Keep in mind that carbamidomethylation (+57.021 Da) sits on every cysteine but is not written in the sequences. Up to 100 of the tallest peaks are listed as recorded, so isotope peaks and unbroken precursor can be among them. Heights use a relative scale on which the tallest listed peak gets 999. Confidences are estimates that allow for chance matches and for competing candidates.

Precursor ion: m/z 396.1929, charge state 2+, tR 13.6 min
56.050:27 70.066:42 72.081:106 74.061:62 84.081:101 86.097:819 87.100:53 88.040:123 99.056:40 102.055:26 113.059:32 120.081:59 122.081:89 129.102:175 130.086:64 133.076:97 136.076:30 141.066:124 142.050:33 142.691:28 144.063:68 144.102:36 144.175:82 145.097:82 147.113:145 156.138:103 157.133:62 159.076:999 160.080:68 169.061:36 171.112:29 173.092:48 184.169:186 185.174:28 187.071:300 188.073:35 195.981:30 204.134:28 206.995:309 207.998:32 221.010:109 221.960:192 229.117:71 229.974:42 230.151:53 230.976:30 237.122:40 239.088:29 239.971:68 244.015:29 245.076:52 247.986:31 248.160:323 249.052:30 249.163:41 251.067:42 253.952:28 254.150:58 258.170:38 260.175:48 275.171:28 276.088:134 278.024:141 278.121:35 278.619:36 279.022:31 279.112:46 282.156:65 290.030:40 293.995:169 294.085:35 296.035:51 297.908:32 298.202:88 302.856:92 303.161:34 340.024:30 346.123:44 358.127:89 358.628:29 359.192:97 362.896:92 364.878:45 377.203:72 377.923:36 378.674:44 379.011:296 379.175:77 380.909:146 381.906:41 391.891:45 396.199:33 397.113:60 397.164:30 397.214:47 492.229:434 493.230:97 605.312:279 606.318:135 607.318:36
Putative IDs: {"DAIDETK": "95%"}
PTMs: none
Chemical formula: C32H54N8O15
Monoisotopic mass: 790.3709 Da
Precursor mass error: +0.5 ppm
Explained intensity: 50%
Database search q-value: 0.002
Neutral mass: 790.371 Da
Interpreted peaks: y1 = 147.11, y2 = 248.16, y3 = 377.20, y4 = 492.23, y5 = 605.31, y5++ = 303.16, b2 = 187.07, y1-H2O = 129.10, y1-NH3 = 130.09, y2-H2O = 230.15, y3-H2O = 359.19, b2-H2O = 169.06, a1 = 88.04, a2 = 159.08, int. ID = 229.12, int. DE = 245.08, int. DET = 346.12, imm T = 74.06, imm K-NH3 = 84.08, imm L/I = 86.10, imm E = 102.06, imm L/I 13C = 87.10, a2 13C = 160.08, b2 13C = 188.07, y2 13C = 249.16, y4 13C = 493.23, y5 13C = 606.32, y5 13C2 = 607.32

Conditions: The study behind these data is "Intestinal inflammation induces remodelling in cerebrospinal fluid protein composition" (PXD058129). The biological source of the sample is Mus musculus. Recorded for this sample: material: cerebrospinal fluid; extract: ENRICH-iST bead enrichment. The digesting enzyme was trypsin. Analysis was carried out on Q Exactive.